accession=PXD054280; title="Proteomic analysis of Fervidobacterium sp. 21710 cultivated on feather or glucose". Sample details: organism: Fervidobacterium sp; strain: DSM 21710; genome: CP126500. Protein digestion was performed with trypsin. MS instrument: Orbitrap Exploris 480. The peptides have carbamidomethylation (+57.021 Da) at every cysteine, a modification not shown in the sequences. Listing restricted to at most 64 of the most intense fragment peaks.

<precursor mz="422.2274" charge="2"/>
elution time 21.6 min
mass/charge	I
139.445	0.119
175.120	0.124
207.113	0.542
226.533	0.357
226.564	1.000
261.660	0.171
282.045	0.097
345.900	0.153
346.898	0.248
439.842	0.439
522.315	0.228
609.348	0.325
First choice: SFSPHIR
Reliability: good
PTMs: none
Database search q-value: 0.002
Neutral mass: 842.440 Da
Annotation: 175.120: y1, 207.113: a2, 261.660: y4(2+), 522.315: y4, 609.348: y5